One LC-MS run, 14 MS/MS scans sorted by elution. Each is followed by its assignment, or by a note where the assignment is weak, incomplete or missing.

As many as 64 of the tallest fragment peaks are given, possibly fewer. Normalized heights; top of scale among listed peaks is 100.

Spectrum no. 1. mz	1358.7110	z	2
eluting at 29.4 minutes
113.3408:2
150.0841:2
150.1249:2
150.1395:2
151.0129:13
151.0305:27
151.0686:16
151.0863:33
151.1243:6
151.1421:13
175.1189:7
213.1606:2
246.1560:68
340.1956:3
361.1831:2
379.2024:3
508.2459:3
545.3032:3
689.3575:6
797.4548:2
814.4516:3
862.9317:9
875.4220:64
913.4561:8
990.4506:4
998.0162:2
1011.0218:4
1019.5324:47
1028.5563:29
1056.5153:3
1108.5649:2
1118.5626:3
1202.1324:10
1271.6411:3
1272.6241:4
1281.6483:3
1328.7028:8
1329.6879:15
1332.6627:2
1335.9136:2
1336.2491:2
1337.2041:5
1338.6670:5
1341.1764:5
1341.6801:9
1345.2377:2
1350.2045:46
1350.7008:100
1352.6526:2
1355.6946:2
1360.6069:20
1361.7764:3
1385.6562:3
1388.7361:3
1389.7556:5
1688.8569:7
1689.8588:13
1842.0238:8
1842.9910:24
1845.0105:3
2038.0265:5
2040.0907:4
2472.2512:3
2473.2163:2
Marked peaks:
m/z 175.12: y1 +R
m/z 246.16: y2 +A
m/z 361.18: y3 +D
m/z 689.36: y6 +ITN
m/z 875.42: y8 +GE
m/z 990.45: y9 +D
m/z 1688.86: y15
m/z 1028.56: b9
m/z 1388.74: b12 +FNV
m/z 1271.64: b23^2
m/z 1350.20: precursor-NH3^2
m/z 1350.70: precursor-NH3^2 isotope
m/z 1689.86: y15 isotope
Proposed sequence: GKEVLMRVDFNVPLKDGEITNDAR - 0.90
Matched intensity: 48%
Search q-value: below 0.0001
Precursor neutral mass: 2715.407 Da
Stretches of unproven order: G1-D9, F10-V12, P13-K15, G17-E18, I19-N21

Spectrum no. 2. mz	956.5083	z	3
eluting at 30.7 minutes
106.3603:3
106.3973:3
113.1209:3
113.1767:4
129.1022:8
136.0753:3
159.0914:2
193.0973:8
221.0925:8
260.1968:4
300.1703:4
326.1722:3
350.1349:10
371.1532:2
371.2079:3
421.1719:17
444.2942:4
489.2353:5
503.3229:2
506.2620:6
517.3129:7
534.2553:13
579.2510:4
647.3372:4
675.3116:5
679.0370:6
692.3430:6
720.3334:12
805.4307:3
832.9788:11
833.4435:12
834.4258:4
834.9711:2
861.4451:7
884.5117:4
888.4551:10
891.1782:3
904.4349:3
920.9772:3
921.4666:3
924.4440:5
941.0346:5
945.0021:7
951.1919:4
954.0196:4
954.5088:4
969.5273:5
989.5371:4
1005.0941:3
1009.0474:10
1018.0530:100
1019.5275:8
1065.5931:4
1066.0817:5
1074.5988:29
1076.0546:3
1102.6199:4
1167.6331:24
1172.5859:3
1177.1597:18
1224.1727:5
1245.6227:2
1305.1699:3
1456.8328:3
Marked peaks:
m/z 260.20: y2 +LK
m/z 503.32: y4 +KD
m/z 1456.83: y13
m/z 832.98: y15^2 +HA
m/z 969.53: y18^2 +GTD
m/z 1018.05: y19^2 +P
m/z 1074.60: y20^2 +L
m/z 1167.63: y21^2 +W
m/z 1224.17: y22^2 +L
m/z 221.09: b2 +GY
m/z 350.13: b3 +E
m/z 421.17: b4 +A
m/z 534.26: b5 +L
m/z 720.33: b6 +W
m/z 129.10: y1-H2O
m/z 1009.05: y19-H2O^2
m/z 1065.59: y20-H2O^2
m/z 1066.08: y20-NH3^2
m/z 193.10: a2
m/z 506.26: a5
m/z 692.34: a6
m/z 300.17: int LW
m/z 371.21: int ALW
m/z 579.25: int PGTDHA
m/z 136.08: immonium Y
m/z 159.09: immonium W
Proposed sequence: GYEALWLPGTDHAGIATQVRVEKDLK - 0.90
Matched intensity: 63%
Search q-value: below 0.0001
Precursor neutral mass: 2866.503 Da
Stretches of unproven order: G1-Y2, G9-D11, H12-A13, G14-E22, K23-D24, L25-K26

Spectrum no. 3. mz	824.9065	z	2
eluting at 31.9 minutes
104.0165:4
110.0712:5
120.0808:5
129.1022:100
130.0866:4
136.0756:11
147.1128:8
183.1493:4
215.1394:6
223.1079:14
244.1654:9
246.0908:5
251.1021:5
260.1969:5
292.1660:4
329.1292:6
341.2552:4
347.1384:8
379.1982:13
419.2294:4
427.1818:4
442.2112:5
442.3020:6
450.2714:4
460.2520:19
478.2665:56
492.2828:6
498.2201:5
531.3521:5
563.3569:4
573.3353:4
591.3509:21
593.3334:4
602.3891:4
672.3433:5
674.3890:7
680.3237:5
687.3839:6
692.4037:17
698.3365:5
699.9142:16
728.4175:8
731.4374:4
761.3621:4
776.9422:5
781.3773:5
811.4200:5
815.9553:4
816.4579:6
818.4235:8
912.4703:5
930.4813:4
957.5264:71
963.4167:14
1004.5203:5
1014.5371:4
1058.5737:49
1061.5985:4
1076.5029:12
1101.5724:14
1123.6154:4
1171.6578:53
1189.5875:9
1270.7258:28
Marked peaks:
m/z 147.11: y1 +K
m/z 963.42: y9
m/z 1076.50: y10 +I
m/z 1189.59: y11 +I
m/z 246.09: b2 +MN
m/z 347.14: b3 +T
m/z 129.10: y1-H2O
m/z 130.09: y1-NH3
m/z 329.13: b3-H2O
m/z 442.21: b4-H2O
Proposed sequence: MNTIIIGSQWGDEGK - 0.90
Matched intensity: 23%
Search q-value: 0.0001
Precursor neutral mass: 1647.798 Da
Stretches of unproven order: M1-N2, G7-G14
Probably co-isolated: SYKVLTPEEAASLIK, charge 2, m/z 824.96; its peaks: b2 251.10, y2 260.20, b3 379.20, b4 478.27, y5 531.35, b5 591.35, y6 602.39, y9 957.53, y10 1058.57, y11 1171.66, y12 1270.73

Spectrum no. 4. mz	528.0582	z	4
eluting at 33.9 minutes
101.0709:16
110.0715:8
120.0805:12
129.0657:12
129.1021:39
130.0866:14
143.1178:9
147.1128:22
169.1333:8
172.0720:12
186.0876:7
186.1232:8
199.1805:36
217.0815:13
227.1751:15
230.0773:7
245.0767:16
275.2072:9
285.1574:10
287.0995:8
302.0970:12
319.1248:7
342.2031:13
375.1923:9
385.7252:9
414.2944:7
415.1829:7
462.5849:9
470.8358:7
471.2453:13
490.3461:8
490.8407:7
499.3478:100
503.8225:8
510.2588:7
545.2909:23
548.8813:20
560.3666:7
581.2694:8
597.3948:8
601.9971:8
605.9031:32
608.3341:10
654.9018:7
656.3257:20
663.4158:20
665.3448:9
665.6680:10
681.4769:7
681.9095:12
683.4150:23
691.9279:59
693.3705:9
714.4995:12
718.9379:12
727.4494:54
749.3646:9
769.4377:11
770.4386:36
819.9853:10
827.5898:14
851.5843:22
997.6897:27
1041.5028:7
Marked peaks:
m/z 147.11: y1 +K
m/z 275.21: y2 +K
m/z 714.50: y6
m/z 827.59: y7 +L
m/z 414.29: y7^2
m/z 470.84: y8^2 +L
m/z 997.69: y9 +G
m/z 499.35: y9^2
m/z 548.88: y10^2 +V
m/z 605.90: y11^2 +N
m/z 663.42: y12^2 +D
m/z 691.93: y13^2 +G
m/z 727.45: y14^2 +A
m/z 819.99: y16^2 +GQ
m/z 227.18: b2 +LL
m/z 342.20: b3 +D
m/z 471.25: b4 +E
m/z 656.33: b6 +GQ
m/z 129.10: y1-H2O
m/z 130.09: y1-NH3
m/z 597.39: y11-NH3^2
m/z 654.90: y12-NH3^2
m/z 683.42: y13-NH3^2
m/z 718.94: y14-NH3^2
m/z 510.26: b5-H2O
m/z 199.18: a2
m/z 129.07: int AG
m/z 186.09: int GQ
m/z 217.08: int DE-CO
m/z 230.08: int DN
m/z 245.08: int DE
m/z 287.10: int GDN
m/z 302.10: int DEG
m/z 415.18: int LDEG
m/z 101.07: immonium Q
Proposed sequence: LLDEGQAGDNVGLLLRGLKK - 0.99
Matched intensity: 69%
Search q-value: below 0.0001
Precursor neutral mass: 2108.204 Da
Stretches of unproven order: G5-Q6, L15-L18

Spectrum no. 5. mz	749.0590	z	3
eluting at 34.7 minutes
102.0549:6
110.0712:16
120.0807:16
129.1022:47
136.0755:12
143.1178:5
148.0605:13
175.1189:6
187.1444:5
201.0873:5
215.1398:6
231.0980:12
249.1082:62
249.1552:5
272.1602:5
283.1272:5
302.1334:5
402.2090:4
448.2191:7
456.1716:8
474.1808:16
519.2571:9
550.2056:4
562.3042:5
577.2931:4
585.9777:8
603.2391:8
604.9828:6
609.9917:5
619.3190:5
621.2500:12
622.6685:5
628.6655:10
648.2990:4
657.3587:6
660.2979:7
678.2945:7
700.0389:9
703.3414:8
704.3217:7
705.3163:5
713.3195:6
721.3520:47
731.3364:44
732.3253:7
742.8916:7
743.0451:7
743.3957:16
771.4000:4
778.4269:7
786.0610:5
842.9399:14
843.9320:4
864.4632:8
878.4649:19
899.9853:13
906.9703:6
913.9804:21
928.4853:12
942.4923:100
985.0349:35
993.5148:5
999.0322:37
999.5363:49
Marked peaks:
m/z 148.06: y1 +E
m/z 249.11: y2 +T
m/z 843.93: y17^2
m/z 778.43: b15^2
m/z 842.94: b16^2 +E
m/z 878.46: b17^2 +A
m/z 913.98: b18^2 +A
m/z 942.49: b19^2 +G
m/z 999.03: b20^2 +I
m/z 231.10: y2-H2O
m/z 743.05: precursor-H2O^3
m/z 272.16: int GIT
m/z 102.05: immonium E
m/z 999.54: b20^2 isotope
Proposed sequence: MSIRAALRDAKAAEAEAAGITE - 0.90
Matched intensity: 41%
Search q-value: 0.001
Precursor neutral mass: 2244.155 Da
Stretches of unproven order: M1-A5, A6-A15

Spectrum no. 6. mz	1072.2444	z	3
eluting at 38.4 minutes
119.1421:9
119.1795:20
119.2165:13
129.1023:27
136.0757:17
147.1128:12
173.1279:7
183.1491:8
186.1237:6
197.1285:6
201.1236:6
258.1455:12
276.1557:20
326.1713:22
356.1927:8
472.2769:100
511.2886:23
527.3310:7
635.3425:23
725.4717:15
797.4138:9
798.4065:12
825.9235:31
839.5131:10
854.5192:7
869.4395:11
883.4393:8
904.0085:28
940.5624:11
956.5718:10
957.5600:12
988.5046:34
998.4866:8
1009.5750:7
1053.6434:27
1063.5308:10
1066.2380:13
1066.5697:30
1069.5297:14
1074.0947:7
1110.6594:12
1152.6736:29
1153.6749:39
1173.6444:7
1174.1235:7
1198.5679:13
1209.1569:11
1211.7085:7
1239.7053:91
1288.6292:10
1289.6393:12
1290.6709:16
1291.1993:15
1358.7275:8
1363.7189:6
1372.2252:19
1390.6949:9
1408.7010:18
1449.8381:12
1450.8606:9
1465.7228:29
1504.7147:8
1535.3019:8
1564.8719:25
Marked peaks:
m/z 147.11: y1 +K
m/z 276.16: y2 +E
m/z 472.28: y4 +PV
m/z 635.34: y5 +Y
m/z 798.41: y6 +Y
m/z 869.44: y7 +A
m/z 998.49: y8 +E
m/z 1069.53: y9 +A
m/z 1198.57: y10 +E
m/z 1408.70: y12 +PI
m/z 1465.72: y13 +G
m/z 797.41: y14^2 +K
m/z 825.92: y15^2 +G
m/z 883.44: y16^2 +D
m/z 988.50: y18^2 +PI
m/z 201.12: b2 +SL
m/z 527.33: b5 +LGR
m/z 725.47: b7 +VV
m/z 839.51: b8 +N
m/z 940.56: b9 +T
m/z 1053.64: b10 +L
m/z 1110.66: b11 +G
m/z 1239.71: b12 +E
m/z 1449.84: b14 +PI
m/z 1564.87: b15 +D
m/z 904.01: b18^2 +GKG
m/z 1173.64: b23^2
m/z 1209.16: b24^2 +A
m/z 1372.23: b26^2 +YY
m/z 129.10: y1-H2O
m/z 258.15: y2-H2O
m/z 1390.69: y12-H2O
m/z 1363.72: b26-NH3^2
m/z 173.13: a2
m/z 1211.71: a12
m/z 1066.24: precursor-H2O^3
m/z 1066.57: precursor-NH3^3
m/z 186.12: int GK
m/z 197.13: int PV
m/z 326.17: int PID
m/z 511.29: int PIDGK
m/z 136.08: immonium Y
Proposed sequence: SLLGRVVNTLGEPIDGKGPIEAEAYYPVEK - 0.99
Matched intensity: 75%
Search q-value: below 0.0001
Precursor neutral mass: 3213.711 Da
Stretches of unproven order: S1-L2, L3-R5, P13-I14, P19-I20, P27-V28

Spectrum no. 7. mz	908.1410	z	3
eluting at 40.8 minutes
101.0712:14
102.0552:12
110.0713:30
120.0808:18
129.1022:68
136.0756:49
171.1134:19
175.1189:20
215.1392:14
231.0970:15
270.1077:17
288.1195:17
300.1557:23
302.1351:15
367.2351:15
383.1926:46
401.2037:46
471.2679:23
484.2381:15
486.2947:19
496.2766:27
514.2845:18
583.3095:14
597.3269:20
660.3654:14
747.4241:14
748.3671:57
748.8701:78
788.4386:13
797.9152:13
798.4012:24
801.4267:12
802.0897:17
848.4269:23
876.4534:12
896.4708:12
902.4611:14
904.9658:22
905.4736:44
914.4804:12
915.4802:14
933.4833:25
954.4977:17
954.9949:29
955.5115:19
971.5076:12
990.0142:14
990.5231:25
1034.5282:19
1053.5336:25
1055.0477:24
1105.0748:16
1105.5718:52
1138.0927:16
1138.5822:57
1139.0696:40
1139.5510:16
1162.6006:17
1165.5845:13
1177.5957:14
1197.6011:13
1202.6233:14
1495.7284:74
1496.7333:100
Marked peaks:
m/z 788.44: y7
m/z 1495.73: y13
m/z 748.37: y13^2
m/z 797.92: y14^2 +V
m/z 848.43: y15^2 +T
m/z 904.97: y16^2 +I
m/z 954.50: y17^2 +V
m/z 990.01: y18^2 +A
m/z 1105.07: y20^2 +TE
m/z 171.11: b2 +LG
m/z 300.16: b3 +E
m/z 401.20: b4 +T
m/z 514.28: b5 +I
m/z 914.48: b9
m/z 1202.62: b22^2
m/z 129.10: y1-H2O
m/z 383.19: b4-H2O
m/z 496.28: b5-H2O
m/z 597.33: b6-H2O
m/z 896.47: b9-H2O
m/z 486.29: a5
m/z 902.46: precursor-NH3^3
m/z 270.11: int GET-H2O
m/z 288.12: int GET
m/z 302.14: int TEA
m/z 101.07: immonium Q
m/z 102.06: immonium E
m/z 120.08: immonium F
m/z 136.08: immonium Y
m/z 748.87: y13^2 isotope
m/z 905.47: y16^2 isotope
m/z 915.48: b9 isotope
m/z 954.99: y17^2 isotope
m/z 990.52: y18^2 isotope
m/z 1496.73: y13 isotope
Proposed sequence: LGETITEAVITVPAYFNDAQRNATK - 0.99
Matched intensity: 63%
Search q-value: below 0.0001
Precursor neutral mass: 2721.401 Da
Stretches of unproven order: L1-G2, T6-E7, P13-D18, A19-N22, A23-K25

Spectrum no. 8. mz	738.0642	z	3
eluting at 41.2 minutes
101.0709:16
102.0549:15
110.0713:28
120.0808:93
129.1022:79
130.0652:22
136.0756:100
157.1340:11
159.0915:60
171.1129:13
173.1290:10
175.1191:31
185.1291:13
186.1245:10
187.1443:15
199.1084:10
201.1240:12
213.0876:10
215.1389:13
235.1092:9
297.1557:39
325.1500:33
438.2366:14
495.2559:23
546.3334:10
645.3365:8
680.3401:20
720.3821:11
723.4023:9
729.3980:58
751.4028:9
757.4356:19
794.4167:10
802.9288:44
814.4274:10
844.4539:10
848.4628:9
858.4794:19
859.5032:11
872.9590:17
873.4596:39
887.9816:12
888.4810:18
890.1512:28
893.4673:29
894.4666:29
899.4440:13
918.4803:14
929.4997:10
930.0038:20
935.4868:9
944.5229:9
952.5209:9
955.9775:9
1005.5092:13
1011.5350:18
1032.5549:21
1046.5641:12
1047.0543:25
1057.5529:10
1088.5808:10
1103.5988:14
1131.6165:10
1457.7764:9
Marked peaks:
m/z 175.12: y1 +R
m/z 858.48: y7
m/z 1032.55: y9 +SS
m/z 1131.62: y10 +V
m/z 1457.78: y14
m/z 729.40: y14^2
m/z 802.93: y15^2 +F
m/z 887.98: y17^2 +GI
m/z 944.52: y18^2 +L
m/z 325.15: b4
m/z 438.24: b5 +L
m/z 495.26: b6 +G
m/z 720.38: y14-H2O^2
m/z 794.42: y15-NH3^2
m/z 297.16: a4
m/z 101.07: immonium Q
m/z 110.07: immonium H
m/z 120.08: immonium F
m/z 888.48: y17^2 isotope
Proposed sequence: [Gln->pyro-Glu]-QGGVLGIFPAGTVSSFSLAHKR - 0.90
Matched intensity: 37%
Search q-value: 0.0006
Precursor neutral mass: 2211.171 Da
Stretches of unproven order: Q1-V4, P9-T12, F16-K21

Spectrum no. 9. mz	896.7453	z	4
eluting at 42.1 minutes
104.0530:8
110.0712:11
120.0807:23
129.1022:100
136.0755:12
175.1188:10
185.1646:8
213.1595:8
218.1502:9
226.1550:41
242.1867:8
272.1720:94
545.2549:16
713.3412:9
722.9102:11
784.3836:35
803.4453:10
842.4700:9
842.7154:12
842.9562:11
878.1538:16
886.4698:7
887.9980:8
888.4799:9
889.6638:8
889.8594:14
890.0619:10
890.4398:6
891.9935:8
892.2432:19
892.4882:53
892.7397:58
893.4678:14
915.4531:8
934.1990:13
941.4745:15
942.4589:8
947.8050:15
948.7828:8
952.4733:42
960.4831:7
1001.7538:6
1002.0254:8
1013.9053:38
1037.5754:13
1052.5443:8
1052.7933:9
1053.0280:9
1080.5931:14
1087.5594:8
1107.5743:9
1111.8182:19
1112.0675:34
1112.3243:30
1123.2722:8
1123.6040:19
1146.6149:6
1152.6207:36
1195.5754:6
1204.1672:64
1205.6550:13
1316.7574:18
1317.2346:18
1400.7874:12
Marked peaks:
m/z 218.15: y2 +AK
m/z 1204.17: y21^2
m/z 1316.76: y23^2 +PK
m/z 878.15: y23^3
m/z 1400.79: y25^2 +PA
m/z 934.20: y25^3
m/z 1013.91: y28^3 +PAA
m/z 1037.58: y29^3 +A
m/z 1080.59: y30^3 +E
m/z 1123.60: y31^3 +E
m/z 842.96: y31^4
m/z 1152.62: y32^3 +S
m/z 545.25: b5
m/z 713.34: b7 +PA
m/z 784.38: b8 +A
m/z 952.47: b10 +PA
m/z 1146.61: b32^3
m/z 129.10: y1-H2O
m/z 892.24: precursor-H2O^4
m/z 892.49: precursor-NH3^4
m/z 892.74: precursor-NH3^4 isotope
Proposed sequence: KSEEAPAAPAPKPDDVVLLEQIRDILQKQADAK - 0.90
Matched intensity: 50%
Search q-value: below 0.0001
Precursor neutral mass: 3582.952 Da
Stretches of unproven order: P6-A7, P9-A10, P11-K12, P13-D31

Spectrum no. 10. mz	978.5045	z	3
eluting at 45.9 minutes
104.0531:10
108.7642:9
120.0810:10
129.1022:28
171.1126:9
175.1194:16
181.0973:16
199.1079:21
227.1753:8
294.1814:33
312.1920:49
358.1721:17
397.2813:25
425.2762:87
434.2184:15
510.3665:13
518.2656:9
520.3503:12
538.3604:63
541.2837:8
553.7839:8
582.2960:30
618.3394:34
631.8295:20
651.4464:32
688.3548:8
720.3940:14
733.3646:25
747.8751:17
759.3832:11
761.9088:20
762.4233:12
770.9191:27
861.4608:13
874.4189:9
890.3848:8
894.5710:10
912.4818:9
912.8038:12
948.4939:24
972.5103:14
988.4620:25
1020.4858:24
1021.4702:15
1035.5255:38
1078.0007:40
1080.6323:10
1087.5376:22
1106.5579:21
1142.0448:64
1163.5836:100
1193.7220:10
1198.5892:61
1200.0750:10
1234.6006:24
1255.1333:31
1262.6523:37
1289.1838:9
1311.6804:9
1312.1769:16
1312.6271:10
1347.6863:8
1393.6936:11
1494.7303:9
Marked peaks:
m/z 175.12: y1 +R
m/z 541.28: y5
m/z 688.35: y6 +F
m/z 759.38: y7 +A
m/z 874.42: y8 +D
m/z 988.46: y9 +N
m/z 1087.54: y10 +V
m/z 1234.60: y11 +F
m/z 1347.69: y12 +L
m/z 358.17: b3 +KND
m/z 1311.68: b25^2
m/z 972.51: precursor-H2O^3
m/z 120.08: immonium F
m/z 1312.18: b25^2 isotope
Proposed sequence: KNDPEFAKSLLGNATLFVNDAFGTAHR - 0.90
Matched intensity: 14%
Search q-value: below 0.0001
Precursor neutral mass: 2932.492 Da
Stretches of unproven order: K1-D3, P4-T15, G23-A25

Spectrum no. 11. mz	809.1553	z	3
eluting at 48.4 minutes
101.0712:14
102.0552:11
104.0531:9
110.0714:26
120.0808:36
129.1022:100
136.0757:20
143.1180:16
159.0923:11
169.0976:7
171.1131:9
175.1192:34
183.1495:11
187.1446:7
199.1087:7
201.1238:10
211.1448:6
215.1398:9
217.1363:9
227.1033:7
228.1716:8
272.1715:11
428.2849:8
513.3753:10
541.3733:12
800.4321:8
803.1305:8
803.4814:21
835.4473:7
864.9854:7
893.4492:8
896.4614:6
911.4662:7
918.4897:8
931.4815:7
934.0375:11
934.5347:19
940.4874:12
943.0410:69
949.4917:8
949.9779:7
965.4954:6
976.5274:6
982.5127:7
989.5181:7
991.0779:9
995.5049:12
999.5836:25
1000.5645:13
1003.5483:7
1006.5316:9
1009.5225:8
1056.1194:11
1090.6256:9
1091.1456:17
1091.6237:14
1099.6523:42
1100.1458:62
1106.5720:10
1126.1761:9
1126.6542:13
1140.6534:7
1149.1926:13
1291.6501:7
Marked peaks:
m/z 175.12: y1 +R
m/z 943.04: y17^2
m/z 999.58: y18^2 +L
m/z 1056.12: y19^2 +I
m/z 1099.65: y20^2 +S
m/z 1149.19: y21^2 +V
m/z 228.17: b2 +KV
m/z 428.28: b4 +SI
m/z 541.37: b5 +L
m/z 1126.18: b21^2
m/z 934.04: y17-H2O^2
m/z 934.53: y17-NH3^2
m/z 991.08: y18-NH3^2
m/z 1090.63: y20-H2O^2
m/z 1091.15: y20-NH3^2
m/z 1140.65: y21-NH3^2
m/z 211.14: b2-NH3
m/z 513.38: a5
m/z 803.48: precursor-NH3^3
m/z 102.06: immonium E
m/z 120.08: immonium F
m/z 1100.15: y20^2 isotope
Proposed sequence: KVSILPLEVIVRNIAAGSFSRR - 0.90
Matched intensity: 48%
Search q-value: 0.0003
Precursor neutral mass: 2424.444 Da
Stretches of unproven order: P6-R21

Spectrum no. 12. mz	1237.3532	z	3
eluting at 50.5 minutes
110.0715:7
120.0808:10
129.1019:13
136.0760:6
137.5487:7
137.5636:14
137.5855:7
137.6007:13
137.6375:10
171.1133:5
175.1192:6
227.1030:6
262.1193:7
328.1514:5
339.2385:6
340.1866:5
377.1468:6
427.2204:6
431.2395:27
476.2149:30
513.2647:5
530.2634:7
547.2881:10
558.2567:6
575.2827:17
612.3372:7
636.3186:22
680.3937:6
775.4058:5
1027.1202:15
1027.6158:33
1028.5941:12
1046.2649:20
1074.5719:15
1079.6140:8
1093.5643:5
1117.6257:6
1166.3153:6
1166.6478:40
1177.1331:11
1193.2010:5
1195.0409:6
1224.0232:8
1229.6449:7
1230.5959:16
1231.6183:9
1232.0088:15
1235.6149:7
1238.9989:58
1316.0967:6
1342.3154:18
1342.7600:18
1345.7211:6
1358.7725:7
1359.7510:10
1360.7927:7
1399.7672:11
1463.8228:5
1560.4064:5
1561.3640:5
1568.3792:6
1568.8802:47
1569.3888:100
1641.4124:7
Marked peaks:
m/z 175.12: y1 +R
m/z 431.24: y4 +QGA
m/z 1358.77: y12
m/z 1027.12: y19^2
m/z 1568.38: y29^2
m/z 476.21: b4
m/z 575.28: b5 +V
m/z 558.26: b5-NH3
m/z 547.29: a5
m/z 120.08: immonium F
m/z 1027.62: y19^2 isotope
Proposed sequence: VDFNVPLKDGEITNDARIVAALPTIKFLLDQGAR - 0.60
Precursor neutral mass: 3709.038 Da

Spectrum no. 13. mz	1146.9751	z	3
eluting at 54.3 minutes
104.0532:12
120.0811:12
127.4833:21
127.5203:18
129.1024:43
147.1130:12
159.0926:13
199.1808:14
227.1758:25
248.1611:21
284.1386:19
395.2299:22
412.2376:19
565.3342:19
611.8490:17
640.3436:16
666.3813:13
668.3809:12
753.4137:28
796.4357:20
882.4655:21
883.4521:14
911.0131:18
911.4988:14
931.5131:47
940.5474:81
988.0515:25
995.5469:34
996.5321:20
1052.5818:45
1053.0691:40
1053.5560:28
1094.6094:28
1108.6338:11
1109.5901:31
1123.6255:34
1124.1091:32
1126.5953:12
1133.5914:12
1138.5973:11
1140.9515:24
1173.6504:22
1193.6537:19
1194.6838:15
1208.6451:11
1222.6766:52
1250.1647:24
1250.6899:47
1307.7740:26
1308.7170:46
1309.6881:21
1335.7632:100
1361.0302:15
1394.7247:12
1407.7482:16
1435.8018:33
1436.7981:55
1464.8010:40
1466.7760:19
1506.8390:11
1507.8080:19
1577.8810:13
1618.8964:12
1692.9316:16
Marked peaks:
m/z 147.11: y1 +K
m/z 248.16: y2 +T
m/z 395.23: y3 +F
m/z 565.33: y5 +GL
m/z 666.38: y6 +T
m/z 753.41: y7 +S
m/z 882.47: y8 +E
m/z 995.55: y9 +L
m/z 1094.61: y10 +V
m/z 1308.72: y12 +DV
m/z 1407.75: y13 +V
m/z 1464.80: y14 +G
m/z 1577.88: y15 +L
m/z 1692.93: y16 +D
m/z 911.01: y17^2 +K
m/z 1052.58: y19^2 +PW
m/z 1250.16: y23^2
m/z 227.18: b2 +IL
m/z 940.55: b8
m/z 1108.63: b10 +PA
m/z 1222.68: b11 +N
m/z 611.85: b11^2
m/z 1335.76: b12 +L
m/z 668.38: b12^2
m/z 1618.90: b14 +PW
m/z 931.51: b16^2 +KD
m/z 988.05: b17^2 +L
m/z 1123.63: b20^2 +GVD
m/z 129.10: y1-H2O
m/z 199.18: a2
m/z 1194.68: a11
m/z 1307.77: a12
m/z 1140.95: precursor-H2O^3
m/z 284.14: int PW
m/z 412.24: int PWK
m/z 640.34: int PWKDL
m/z 120.08: immonium F
m/z 159.09: immonium W
Proposed sequence: ILITVERDPANLPWKDLGVDVVLESTGLFTK - 0.99
Matched intensity: 64%
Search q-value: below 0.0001
Precursor neutral mass: 3437.903 Da
Stretches of unproven order: I3-D8, P9-A10, P13-W14, G27-L28

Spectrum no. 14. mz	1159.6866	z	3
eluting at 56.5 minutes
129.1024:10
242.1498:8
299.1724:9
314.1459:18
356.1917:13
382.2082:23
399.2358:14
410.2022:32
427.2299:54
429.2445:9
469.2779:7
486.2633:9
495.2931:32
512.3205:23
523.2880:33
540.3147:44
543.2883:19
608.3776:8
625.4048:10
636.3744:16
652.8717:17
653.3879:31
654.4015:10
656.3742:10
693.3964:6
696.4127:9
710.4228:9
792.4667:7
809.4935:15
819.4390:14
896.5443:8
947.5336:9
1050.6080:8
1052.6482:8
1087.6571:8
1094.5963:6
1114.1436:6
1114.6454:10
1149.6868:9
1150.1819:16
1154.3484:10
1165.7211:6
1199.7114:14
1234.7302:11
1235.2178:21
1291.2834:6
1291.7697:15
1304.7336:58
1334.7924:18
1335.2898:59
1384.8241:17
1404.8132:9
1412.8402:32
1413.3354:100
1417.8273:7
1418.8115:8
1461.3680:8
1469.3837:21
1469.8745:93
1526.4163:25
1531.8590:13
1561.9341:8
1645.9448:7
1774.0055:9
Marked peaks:
m/z 429.24: y4
m/z 486.26: y5 +G
m/z 543.29: y6 +G
m/z 656.37: y7 +L
m/z 819.44: y8 +Y
m/z 947.53: y9 +K
m/z 1094.60: y10 +F
m/z 1304.73: y12 +PL
m/z 652.87: y12^2
m/z 1417.83: y13 +L
m/z 1531.86: y14 +N
m/z 1114.14: y21^2
m/z 1149.69: y22^2 +A
m/z 1234.73: y24^2 +AV
m/z 1291.28: y25^2 +L
m/z 1334.79: y26^2 +S
m/z 1412.84: y28^2 +GV
m/z 1469.38: y29^2 +L
m/z 242.15: b3 +LGA
m/z 356.19: b4 +N
m/z 427.23: b5 +A
m/z 540.31: b6 +I
m/z 653.39: b7 +L
m/z 710.42: b8 +G
m/z 809.49: b9 +V
m/z 129.10: y1-H2O
m/z 410.20: b5-NH3
m/z 523.29: b6-NH3
m/z 636.37: b7-NH3
m/z 693.40: b8-NH3
m/z 792.47: b9-NH3
m/z 399.24: a5
m/z 512.32: a6
m/z 625.40: a7
m/z 299.17: int NAI
m/z 314.15: int GANA
m/z 469.28: int IQLN
m/z 1114.65: y21^2 isotope
m/z 1150.18: y22^2 isotope
m/z 1413.34: y28^2 isotope
Proposed sequence: LGANAILGVSLAVAKAAAIQLNLPLFKYLGGPNAK - 0.99
Matched intensity: 64%
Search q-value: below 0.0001
Precursor neutral mass: 3476.038 Da
Stretches of unproven order: L1-A3, A12-V13, K15-L21, P24-L25, P32-K35

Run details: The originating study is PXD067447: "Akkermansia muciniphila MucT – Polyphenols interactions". The sample under study is from Akkermansia muciniphila ATCC BAA-835. The sample: strain: MucT (ATCC BAA-835); material: cells; medium: basal medium; treatment: vehicle control; time: 21 h. Digestion protease: trypsin. Data were collected with HCD fragmentation on Orbitrap Exploris 480.